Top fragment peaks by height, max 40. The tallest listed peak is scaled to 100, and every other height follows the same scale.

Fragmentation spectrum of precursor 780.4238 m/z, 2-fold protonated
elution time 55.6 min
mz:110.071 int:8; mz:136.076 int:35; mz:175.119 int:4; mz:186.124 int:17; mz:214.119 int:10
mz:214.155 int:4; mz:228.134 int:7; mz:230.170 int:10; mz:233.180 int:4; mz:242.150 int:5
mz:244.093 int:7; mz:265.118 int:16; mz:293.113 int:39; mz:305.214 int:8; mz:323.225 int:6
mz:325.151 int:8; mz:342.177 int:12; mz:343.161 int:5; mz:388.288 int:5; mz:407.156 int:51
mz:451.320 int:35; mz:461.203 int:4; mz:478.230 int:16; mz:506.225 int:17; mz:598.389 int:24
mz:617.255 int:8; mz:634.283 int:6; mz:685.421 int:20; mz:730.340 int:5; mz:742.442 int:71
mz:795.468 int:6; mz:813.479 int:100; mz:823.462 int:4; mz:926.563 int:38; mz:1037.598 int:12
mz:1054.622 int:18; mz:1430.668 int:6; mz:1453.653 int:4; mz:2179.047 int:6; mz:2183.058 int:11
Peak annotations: 451.320 y1 +K(tmtpro) | 598.389 y2 +F | 685.421 y3 +S | 742.442 y4 +G | 813.479 y5 +A | 926.563 y6 +I | 1054.622 y7 +Q | 293.113 b2 +YE | 407.156 b3 +N | 506.225 b4 +V | 634.283 b5 +Q | 795.468 y5-H2O | 1037.598 y7-NH3 | 617.255 b5-NH3 | 730.340 b6-NH3 | 265.118 a2 | 478.230 a4 | 186.124 NV-CO internal | 214.119 NV internal | 214.155 QI-CO internal | 228.134 VQ internal | 242.150 QI internal | 244.093 EN internal | 325.151 ENV-H2O internal | 342.177 NVQ internal | 343.161 ENV internal | 136.076 imm(Y) | 305.214 whole tag
Candidate: YENVQIAGSFK(tmtpro) - firm, 99%
PTMs: a TMTpro tag on K11; Formula: C65[13C]7H111N15[15N]2O21; Error: +0.9 ppm; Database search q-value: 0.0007; Observed mass: 1558.833 Da

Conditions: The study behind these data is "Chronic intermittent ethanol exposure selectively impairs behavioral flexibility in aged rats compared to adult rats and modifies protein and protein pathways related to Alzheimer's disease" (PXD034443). Source organism: Rattus norvegicus. Conditions of this sample: material: hippocampus; time: young adult (8 weeks old at start); tmt mix: ethanol gavage and water gavage rats; fraction: 21. Enzymatic digestion was performed using trypsin. The experiment used Q Exactive HF as its mass spectrometer.